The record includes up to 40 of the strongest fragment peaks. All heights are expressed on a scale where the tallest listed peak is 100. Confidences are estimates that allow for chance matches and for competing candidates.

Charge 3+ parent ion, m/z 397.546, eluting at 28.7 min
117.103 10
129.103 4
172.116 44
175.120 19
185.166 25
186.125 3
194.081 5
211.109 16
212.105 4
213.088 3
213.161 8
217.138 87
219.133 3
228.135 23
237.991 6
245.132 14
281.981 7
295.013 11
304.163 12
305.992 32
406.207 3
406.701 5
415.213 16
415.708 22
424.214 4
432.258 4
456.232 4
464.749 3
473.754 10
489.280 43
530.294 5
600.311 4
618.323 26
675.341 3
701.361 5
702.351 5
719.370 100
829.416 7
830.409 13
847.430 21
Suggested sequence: MLVQTEGKER
Estimated probability: 99%
Lower-ranked matches: -
Modifications: none; Theoretical neutral mass: 1189.6125 Da; Explained intensity: 75%; Cleavages seen: 9 of 9; Precursor neutral mass: 1189.616 Da
What each peak is: y1 at 175.120, y2 at 304.163, y3 at 432.258, y4 at 489.280, y5 at 618.323, y6 at 719.370, y7 at 847.430, y7²⁺ at 424.214, y8²⁺ at 473.754, y9²⁺ at 530.294, b2 at 245.132, b6 at 702.351, y5-H2O at 600.311, y6-H2O at 701.361, y7-H2O at 829.416, y7-NH3 at 830.409, y7-H2O²⁺ at 415.213, y7-NH3²⁺ at 415.708, y8-H2O²⁺ at 464.749, a2 at 217.138, int(LV-CO) at 185.166, int(GK) at 186.125, int(LV) at 213.161, int(VQ) at 228.135

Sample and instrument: The origin of the sample is Homo sapiens. The spectra were recorded with HCD fragmentation.